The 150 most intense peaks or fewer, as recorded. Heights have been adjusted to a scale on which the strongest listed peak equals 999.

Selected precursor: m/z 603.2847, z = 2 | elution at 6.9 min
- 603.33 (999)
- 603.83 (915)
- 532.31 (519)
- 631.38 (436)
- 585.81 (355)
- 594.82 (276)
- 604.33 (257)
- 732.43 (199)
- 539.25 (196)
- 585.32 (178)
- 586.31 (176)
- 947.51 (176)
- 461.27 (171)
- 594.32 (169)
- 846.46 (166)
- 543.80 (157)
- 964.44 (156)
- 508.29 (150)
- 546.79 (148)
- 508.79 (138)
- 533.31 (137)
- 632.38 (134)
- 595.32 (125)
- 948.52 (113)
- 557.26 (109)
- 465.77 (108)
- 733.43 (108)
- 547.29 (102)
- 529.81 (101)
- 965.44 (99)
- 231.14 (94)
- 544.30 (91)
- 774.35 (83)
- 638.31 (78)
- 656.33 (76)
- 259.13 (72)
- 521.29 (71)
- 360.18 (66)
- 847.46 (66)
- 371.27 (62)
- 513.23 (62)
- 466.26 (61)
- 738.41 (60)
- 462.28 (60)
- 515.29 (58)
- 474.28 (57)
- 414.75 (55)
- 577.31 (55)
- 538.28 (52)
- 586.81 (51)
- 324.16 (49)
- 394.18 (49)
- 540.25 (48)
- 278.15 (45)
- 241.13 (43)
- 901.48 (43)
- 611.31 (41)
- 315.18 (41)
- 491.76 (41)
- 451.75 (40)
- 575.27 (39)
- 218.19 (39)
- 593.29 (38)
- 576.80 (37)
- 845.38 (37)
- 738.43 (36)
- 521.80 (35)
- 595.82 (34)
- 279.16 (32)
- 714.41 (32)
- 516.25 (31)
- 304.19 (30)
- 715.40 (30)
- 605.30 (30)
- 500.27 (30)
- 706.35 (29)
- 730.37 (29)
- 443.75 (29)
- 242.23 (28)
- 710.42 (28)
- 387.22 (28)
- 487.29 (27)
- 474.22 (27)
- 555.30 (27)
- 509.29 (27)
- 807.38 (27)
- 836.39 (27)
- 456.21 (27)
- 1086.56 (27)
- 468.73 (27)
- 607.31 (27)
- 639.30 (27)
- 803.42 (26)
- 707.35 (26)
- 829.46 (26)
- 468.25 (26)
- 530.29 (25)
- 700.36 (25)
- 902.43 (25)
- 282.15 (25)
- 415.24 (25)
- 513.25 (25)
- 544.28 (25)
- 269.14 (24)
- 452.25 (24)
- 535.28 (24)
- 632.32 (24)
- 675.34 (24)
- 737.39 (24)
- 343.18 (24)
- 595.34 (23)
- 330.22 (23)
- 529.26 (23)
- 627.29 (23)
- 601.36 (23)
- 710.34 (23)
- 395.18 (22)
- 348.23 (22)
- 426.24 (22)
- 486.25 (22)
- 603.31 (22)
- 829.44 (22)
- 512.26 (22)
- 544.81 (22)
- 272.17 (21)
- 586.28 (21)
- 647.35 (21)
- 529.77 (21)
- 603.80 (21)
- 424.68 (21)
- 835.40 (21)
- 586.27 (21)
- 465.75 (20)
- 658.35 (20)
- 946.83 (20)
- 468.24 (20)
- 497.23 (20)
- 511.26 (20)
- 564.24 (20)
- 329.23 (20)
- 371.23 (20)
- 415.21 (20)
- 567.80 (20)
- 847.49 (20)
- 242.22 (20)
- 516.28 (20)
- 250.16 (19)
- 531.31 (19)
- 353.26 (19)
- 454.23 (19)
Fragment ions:
218.19 → y2
231.14 → a2
241.13 → b2-H2O
259.13 → b2
329.23 → y3-H2O
330.22 → y3-NH3
360.18 → b3
456.21 → b4-H2O
461.27 → y4
462.28 → y4 13C
474.22 → b4
515.29 → y5-NH3
532.31 → y5
533.31 → y5 13C
539.25 → y10^2+
547.29 → a5
557.26 → b5-H2O
575.27 → b5
594.32 → precursor-H2O^2+
631.38 → y6
632.32 → y6 13C
656.33 → b6-H2O
714.41 → y7-H2O
732.43 → y7
733.43 → y7 13C
829.46 → y8-NH3
846.46 → y8
847.46 → y8 13C
947.51 → y9
948.52 → y9 13C
Peptide call: EETNTVANEAK (confidence 99%)
Molecular formula: C48H80N14O22
Precursor mass error: -1.9 ppm
Explained intensity: 31%
Backbone bonds with an ion: 8 of 10
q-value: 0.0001
Measured neutral mass: 1204.555 Da

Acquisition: Biological source: Saccharomyces cerevisiae. Sample conditions: strain: BY4741; material: isolated vacuoles; genotype: vps35 deletion; time: stationary phase. The enzyme used for digestion was trypsin. Fragments were measured at unit resolution, so match them within 0.5 m/z.